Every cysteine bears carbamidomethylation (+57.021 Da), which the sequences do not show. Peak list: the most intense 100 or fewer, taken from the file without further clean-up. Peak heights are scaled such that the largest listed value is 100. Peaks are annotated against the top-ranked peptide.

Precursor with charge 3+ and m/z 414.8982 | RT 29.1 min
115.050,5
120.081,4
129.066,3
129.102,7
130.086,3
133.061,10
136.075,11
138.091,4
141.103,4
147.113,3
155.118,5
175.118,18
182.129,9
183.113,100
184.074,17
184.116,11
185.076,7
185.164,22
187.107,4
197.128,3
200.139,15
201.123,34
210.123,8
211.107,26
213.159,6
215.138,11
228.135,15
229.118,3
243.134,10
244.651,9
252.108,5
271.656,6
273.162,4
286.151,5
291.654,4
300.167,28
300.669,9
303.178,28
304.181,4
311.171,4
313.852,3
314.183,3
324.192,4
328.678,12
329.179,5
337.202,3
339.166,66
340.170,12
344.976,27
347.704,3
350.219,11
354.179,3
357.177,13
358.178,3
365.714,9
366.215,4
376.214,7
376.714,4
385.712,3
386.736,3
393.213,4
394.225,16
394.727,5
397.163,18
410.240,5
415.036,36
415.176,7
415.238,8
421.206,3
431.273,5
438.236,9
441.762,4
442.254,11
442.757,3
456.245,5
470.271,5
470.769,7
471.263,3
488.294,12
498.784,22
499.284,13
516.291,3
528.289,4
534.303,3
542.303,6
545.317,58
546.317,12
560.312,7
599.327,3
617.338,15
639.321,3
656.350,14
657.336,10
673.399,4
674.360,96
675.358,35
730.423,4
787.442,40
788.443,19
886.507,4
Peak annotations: y4 = 674.360; b3-18 = 339.166; y3 = 545.317; y5 = 787.442; y4 iso1 = 675.358; a2 = 201.123; y2 = 303.178; b2-18 = 211.107; int. VI-28 = 185.164; y7-18^2 = 498.784; y5 iso1 = 788.443; y1 = 175.118; y5^2 = 394.225; int. VQ-28 = 200.139; int. VQ = 228.135; y4-18 = 656.350; y7-18^2 iso1 = 499.284; b3 = 357.177; y3 iso1 = 546.317; y4-18^2 = 328.678; b3-18 iso1 = 340.170; int. IE-28 = 215.138; int. IE = 243.134; y4-17 = 657.336; b4-18 = 438.236; int. VI = 213.159; y5^2 iso1 = 394.727; y4-18^2 iso1 = 329.179; y2-17 = 286.151; b4 = 456.245; y3-17 = 528.289; y3^2 = 273.162; y2 iso1 = 304.181; y6 = 886.507; b3 iso1 = 358.178; b2 = 229.118; y5-17^2 = 385.712
Ranking:
1) EVQVIEK[GG]QR (confidence 99%)
Mods: a diglycine remnant of ubiquitin on K7 | Calculated monoisotopic mass: 1241.6728 Da | Mass error: -0.0 ppm | Cleavages seen: 7 of 8 | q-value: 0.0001 | Observed mass: 1241.673 Da | Residues the ladder does not order: E1-V2

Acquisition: Sampled organism(s): Mus musculus. The protein sample was treated with trypsin for digestion. The measurements used Orbitrap Fusion Lumos as the mass spectrometer and HCD for fragmentation.